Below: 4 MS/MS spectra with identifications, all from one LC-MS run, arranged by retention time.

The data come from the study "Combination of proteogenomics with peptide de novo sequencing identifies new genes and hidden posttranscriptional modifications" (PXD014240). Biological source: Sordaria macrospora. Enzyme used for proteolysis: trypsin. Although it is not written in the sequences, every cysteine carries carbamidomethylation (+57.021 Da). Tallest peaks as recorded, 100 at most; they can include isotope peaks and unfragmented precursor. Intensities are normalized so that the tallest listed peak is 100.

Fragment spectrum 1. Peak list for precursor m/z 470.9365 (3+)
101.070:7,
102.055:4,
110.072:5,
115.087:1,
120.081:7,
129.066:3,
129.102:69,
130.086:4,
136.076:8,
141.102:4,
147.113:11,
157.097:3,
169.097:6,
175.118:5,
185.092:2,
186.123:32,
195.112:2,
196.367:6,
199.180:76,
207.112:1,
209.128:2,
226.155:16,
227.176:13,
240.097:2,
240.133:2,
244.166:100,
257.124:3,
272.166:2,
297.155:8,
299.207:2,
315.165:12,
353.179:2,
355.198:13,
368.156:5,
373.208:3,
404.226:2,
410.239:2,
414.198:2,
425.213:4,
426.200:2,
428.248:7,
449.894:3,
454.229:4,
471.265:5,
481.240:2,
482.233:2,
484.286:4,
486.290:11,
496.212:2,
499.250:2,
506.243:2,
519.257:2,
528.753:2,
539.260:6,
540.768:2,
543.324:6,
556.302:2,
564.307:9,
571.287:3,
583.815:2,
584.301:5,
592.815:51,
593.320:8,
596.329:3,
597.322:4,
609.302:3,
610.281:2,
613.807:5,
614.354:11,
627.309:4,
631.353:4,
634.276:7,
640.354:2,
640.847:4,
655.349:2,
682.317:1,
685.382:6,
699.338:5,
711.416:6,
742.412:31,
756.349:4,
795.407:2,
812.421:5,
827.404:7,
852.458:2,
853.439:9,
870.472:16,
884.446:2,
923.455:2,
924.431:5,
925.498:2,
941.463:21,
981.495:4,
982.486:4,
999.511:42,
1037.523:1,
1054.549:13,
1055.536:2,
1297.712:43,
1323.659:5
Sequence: LLGKEQGAQLEPK 0.99
Modifications: none | Chemical formula: C62H107N17O20 | Matched intensity: 73% | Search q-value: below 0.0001 | From protein: nicotinamidase (SMACR_01393, A0A8S8ZUH5) | Species: Sordaria macrospora | Order taken from the database: none
Fragment matches: 101.070 -> immonium Q, 102.055 -> immonium E, 129.066 -> internal GA, 129.102 -> y(1)-H2O, 130.086 -> y(1)-NH3, 147.113 -> y(1), 186.123 -> internal GK, 199.180 -> a(2), 226.155 -> y(2)-H2O, 227.176 -> b(2), 244.166 -> y(2), 257.124 -> internal QGA, 297.155 -> internal GKE-H2O, 299.207 -> internal LGK, 315.165 -> internal GKE, 355.198 -> y(3)-H2O, 373.208 -> y(3), 428.248 -> internal LGKE, 486.290 -> y(4), 564.307 -> y(10) 2+, 583.815 -> y(11)-H2O 2+, 584.301 -> y(11)-NH3 2+, 592.815 -> y(11) 2+, 593.320 -> y(11) 2+ 13C, 597.322 -> y(5)-NH3, 614.354 -> y(5), 640.354 -> y(12)-H2O 2+, 640.847 -> y(12)-NH3 2+, 685.382 -> y(6), 742.412 -> y(7), 852.458 -> y(8)-H2O, 853.439 -> y(8)-NH3, 870.472 -> y(8), 925.498 -> b(9), 981.495 -> y(9)-H2O, 982.486 -> y(9)-NH3, 999.511 -> y(9), 1297.712 -> y(12)

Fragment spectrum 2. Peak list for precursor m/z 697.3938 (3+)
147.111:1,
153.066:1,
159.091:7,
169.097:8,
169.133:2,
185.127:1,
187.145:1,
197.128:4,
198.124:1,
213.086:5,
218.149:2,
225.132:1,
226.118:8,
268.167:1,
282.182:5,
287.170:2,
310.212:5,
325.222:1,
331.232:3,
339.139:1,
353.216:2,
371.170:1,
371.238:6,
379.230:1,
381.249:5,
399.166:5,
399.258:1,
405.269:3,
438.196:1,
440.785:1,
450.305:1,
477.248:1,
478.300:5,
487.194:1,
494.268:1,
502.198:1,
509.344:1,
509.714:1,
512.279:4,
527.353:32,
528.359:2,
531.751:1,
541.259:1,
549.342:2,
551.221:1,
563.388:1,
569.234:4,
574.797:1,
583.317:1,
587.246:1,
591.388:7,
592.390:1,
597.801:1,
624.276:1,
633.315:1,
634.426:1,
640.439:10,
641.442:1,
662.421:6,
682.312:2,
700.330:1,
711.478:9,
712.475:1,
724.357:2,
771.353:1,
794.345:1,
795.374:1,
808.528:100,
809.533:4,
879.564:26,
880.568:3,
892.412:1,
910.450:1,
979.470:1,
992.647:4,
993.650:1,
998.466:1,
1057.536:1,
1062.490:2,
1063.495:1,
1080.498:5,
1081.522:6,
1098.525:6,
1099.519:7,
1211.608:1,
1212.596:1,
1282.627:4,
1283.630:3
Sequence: GKTPQPDWSTIAPALPVLAK 0.99
Modifications: none | Chemical formula: C97H156N24O27 | Matched intensity: 85% | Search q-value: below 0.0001 | From protein: Importin subunit alpha (SMACR_03949, A0A8S9A354) | Species: Sordaria macrospora | Order taken from the database: G1-T3, P4-Q5, P6-D7, S9-T10, P16-V17
Fragment matches: 147.111 -> y(1), 159.091 -> immonium W, 169.097 -> b(2)-NH3, 169.133 -> internal PV-CO, 185.127 -> internal IA, 197.128 -> internal PV, 198.124 -> internal PQ-CO, 213.086 -> internal PD, 218.149 -> y(2), 226.118 -> internal PQ, 282.182 -> internal IAP, 287.170 -> b(3), 310.212 -> internal LPV, 331.232 -> y(3), 353.216 -> internal IAPA, 379.230 -> internal PALP, 381.249 -> internal ALPV, 399.166 -> internal PDW, 438.196 -> internal PQPD, 478.300 -> internal PALPV, 494.268 -> b(5)-H2O, 512.279 -> b(5), 527.353 -> y(5), 528.359 -> y(5) 13C, 541.259 -> b(10)-NH3 2+, 587.246 -> internal PDWST, 591.388 -> internal PALPVL, 592.390 -> internal PALPVL 13C, 597.801 -> b(11)-NH3 2+, 624.276 -> internal PQPDW, 633.315 -> b(12)-NH3 2+, 640.439 -> y(6), 641.442 -> y(6) 13C, 700.330 -> internal PDWSTI, 711.478 -> y(7), 712.475 -> y(7) 13C, 724.357 -> b(7), 808.528 -> y(8), 809.533 -> y(8) 13C, 879.564 -> y(9), 880.568 -> y(9) 13C, 892.412 -> b(8)-H2O, 910.450 -> b(8), 979.470 -> b(9)-H2O, 992.647 -> y(10), 993.650 -> y(10) 13C, 1080.498 -> b(10)-H2O, 1098.525 -> b(10), 1099.519 -> b(10) 13C, 1211.608 -> b(11), 1282.627 -> b(12), 1283.630 -> b(12) 13C

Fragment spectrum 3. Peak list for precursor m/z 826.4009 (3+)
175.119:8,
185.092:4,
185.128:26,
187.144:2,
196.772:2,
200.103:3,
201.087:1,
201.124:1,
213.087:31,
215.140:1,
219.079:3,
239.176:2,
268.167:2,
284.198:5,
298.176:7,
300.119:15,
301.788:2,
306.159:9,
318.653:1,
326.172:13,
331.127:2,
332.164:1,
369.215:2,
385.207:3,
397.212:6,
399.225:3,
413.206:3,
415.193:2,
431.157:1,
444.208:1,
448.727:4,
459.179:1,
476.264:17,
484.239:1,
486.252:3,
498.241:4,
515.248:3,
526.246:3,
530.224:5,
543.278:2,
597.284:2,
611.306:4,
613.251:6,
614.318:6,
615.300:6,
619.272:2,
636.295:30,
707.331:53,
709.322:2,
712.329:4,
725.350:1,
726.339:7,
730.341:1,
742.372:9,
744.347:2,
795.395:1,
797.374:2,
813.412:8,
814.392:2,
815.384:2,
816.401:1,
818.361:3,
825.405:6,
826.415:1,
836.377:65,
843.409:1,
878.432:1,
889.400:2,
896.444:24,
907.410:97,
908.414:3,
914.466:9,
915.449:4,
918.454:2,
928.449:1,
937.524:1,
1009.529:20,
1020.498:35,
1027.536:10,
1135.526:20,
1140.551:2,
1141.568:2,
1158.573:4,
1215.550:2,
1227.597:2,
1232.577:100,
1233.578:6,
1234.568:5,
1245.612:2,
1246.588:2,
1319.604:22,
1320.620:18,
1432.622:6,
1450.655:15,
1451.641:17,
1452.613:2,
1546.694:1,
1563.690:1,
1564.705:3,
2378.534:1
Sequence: ALVDSGAQATIMSPDIAEACGIMR 0.99
Modifications: only the fixed ones | Chemical formula: C102H173N29O36S3 | Matched intensity: 82% | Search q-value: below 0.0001 | From protein: DNA damage-inducible protein 1 (SMACR_01698, A0A8S8ZYK0) | Species: Sordaria macrospora | Order taken from the database: A1-L2, G21-I22
Fragment matches: 175.119 -> y(1), 185.092 -> internal SP, 185.128 -> b(2), 187.144 -> internal TI-CO, 200.103 -> internal AQ, 201.087 -> internal AE, 213.087 -> internal PD, 215.140 -> internal TI, 219.079 -> internal MS, 284.198 -> b(3), 300.119 -> internal SPD, 306.159 -> y(2), 318.653 -> y(5) 2+, 326.172 -> internal PDI, 331.127 -> internal DSGA, 332.164 -> internal IMS, 385.207 -> internal IAEA, 399.225 -> b(4), 413.206 -> internal SPDI, 431.157 -> internal MSPD, 476.264 -> y(4), 486.252 -> b(5), 543.278 -> b(6), 597.284 -> internal PDIAEA, 614.318 -> b(7), 619.272 -> y(5)-NH3, 636.295 -> y(5), 707.331 -> y(6), 725.350 -> b(8)-NH3, 742.372 -> b(8), 795.395 -> b(9)-H2O, 813.412 -> b(9), 818.361 -> y(7)-H2O, 836.377 -> y(7), 889.400 -> y(8)-H2O, 896.444 -> b(10)-H2O, 907.410 -> y(8), 908.414 -> y(8) 13C, 914.466 -> b(10), 1009.529 -> b(11)-H2O, 1020.498 -> y(9), 1027.536 -> b(11), 1135.526 -> y(10), 1141.568 -> b(12)-NH3, 1158.573 -> b(12), 1215.550 -> y(11)-NH3, 1227.597 -> b(13)-H2O, 1232.577 -> y(11), 1233.578 -> y(11) 13C, 1245.612 -> b(13), 1319.604 -> y(12), 1432.622 -> y(13)-H2O, 1450.655 -> y(13), 1546.694 -> y(14)-NH3

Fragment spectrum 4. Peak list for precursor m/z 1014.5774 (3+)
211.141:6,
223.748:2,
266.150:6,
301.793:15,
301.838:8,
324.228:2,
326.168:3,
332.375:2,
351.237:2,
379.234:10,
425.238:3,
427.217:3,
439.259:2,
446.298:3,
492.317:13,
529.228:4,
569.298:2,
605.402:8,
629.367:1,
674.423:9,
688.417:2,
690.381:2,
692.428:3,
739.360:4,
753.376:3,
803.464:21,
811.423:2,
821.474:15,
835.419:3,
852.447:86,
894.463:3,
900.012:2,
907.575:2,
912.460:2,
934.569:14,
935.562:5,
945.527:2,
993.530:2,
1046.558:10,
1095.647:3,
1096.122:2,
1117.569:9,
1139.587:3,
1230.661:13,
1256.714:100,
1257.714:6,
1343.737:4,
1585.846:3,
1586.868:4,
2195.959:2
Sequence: VEGQDPLIPPALLISEIPITDAALETVVK 0.90
Modifications: none | Chemical formula: C139H233N31O44 | Matched intensity: 68% | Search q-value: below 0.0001 | From protein: Phospho-2-dehydro-3-deoxyheptonate aldolase (SMACR_03269, A0A8S9A1B4) | Species: Sordaria macrospora | Order taken from the database: V1-D5, P6-L7, S15-I17, P18-T20, D21-A23, L24-E25, T26-K29
Fragment matches: 266.150 -> internal PPA, 324.228 -> internal PLI, 379.234 -> internal IPPA, 427.217 -> internal SEIP, 446.298 -> y(4), 492.317 -> internal PPALL, 529.228 -> b(5), 605.402 -> internal PPALLI, 688.417 -> y(6), 739.360 -> b(7), 835.419 -> b(8)-NH3, 852.447 -> b(8), 945.527 -> y(9), 1046.558 -> b(10), 1095.647 -> y(21) 2+, 1117.569 -> b(11), 1230.661 -> b(12), 1256.714 -> y(12), 1257.714 -> y(12) 13C, 1343.737 -> b(13), 1585.846 -> y(15)